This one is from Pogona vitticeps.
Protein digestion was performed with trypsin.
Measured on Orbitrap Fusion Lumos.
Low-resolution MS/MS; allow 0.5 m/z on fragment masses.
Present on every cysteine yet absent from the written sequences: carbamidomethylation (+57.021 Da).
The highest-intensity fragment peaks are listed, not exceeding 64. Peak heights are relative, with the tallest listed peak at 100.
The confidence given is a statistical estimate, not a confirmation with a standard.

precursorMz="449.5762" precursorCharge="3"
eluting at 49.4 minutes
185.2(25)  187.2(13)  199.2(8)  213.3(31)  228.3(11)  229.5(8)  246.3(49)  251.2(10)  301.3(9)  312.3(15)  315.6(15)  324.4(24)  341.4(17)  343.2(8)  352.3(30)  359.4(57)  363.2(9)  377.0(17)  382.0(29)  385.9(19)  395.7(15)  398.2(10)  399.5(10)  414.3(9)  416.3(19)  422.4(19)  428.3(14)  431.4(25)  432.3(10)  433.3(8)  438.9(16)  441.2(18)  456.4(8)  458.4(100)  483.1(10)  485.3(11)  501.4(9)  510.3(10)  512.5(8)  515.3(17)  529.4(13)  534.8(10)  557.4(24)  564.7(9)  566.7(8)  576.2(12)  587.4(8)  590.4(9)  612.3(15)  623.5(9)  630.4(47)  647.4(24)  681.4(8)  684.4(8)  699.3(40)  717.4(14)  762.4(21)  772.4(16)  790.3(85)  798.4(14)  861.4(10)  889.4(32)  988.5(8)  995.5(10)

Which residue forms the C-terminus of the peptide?
Lysine, symbol K.

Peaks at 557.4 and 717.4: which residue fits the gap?
The spacing comes out at 160.0. That corresponds to cysteine (C) with carbamidomethylation, residue mass 160.0.

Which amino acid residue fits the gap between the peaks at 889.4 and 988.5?
The match is valine (V): gap 99.1, residue mass 99.1.

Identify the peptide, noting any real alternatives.
TLHYDCVVLVK (almost certain, 99%)

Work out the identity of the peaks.
187.2 [a2] | 246.3 [y2] | 324.4 [a3] | 341.4 [y3-18] | 352.3 [b3] | 359.4 [y3] | 395.7 [b6^2+] | 458.4 [y4] | 515.3 [b4] | 557.4 [y5] | 566.7 [y9^2+] | 612.3 [b5-18] | 623.5 [y10^2+] | 630.4 [b5] | 717.4 [y6] | 772.4 [b6-18] | 790.3 [b6] | 889.4 [b7] | 988.5 [b8] | 995.5 [y8]

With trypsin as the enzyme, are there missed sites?
No missed sites.

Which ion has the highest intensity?
m/z 458.4 = y4; the last 4 residues (VLVK), charge 1+.